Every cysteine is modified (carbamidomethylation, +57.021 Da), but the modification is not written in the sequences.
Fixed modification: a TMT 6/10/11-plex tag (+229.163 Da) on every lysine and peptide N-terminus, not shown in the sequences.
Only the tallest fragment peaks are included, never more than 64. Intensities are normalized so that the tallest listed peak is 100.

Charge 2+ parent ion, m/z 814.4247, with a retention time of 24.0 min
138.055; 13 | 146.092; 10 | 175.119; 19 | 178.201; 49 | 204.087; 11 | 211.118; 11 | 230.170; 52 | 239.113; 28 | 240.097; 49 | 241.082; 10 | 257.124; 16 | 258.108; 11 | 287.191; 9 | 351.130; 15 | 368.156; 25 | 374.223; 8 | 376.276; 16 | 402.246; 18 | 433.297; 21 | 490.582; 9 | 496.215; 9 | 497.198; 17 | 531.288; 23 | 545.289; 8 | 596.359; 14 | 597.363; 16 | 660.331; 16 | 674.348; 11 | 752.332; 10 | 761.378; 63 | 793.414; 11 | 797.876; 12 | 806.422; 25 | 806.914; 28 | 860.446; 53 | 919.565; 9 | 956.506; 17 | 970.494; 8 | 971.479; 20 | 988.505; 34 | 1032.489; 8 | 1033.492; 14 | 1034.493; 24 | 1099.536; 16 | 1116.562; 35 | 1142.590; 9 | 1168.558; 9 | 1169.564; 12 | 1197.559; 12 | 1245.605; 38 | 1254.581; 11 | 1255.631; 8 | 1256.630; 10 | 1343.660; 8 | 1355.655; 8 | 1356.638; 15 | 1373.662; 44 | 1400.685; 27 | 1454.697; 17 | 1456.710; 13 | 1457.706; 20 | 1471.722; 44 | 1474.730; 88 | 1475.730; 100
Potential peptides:
#1 GSGGGQGSTNYGK: probable, 90%
Elemental formula: C62[13C]8H112N18[15N]2O24
Precursor error: -1.2 ppm
Explained intensity: 10%
Organism: Mus musculus
Measured neutral mass: 1626.835 Da
Stretches of unproven order: Q6-N10
Peaks accounted for: 230.170 is tag ion, 433.297 is y2, 376.276 is y1, 596.359 is y3, 287.191 is b1, 545.289 is b5, 1032.489 is b10, 374.223 is b2

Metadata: The sample material stems from Mus musculus. The sample: run type: fraction series; material: liver; genotype: Hlcs floxed; time: 24 h fasted; tmt mix: eGFP-injected control and iCre-injected Hlcs liver knockout; fraction: 15. Digested with trypsin. Mass spectrometer Orbitrap Fusion Lumos, fragmentation HCD.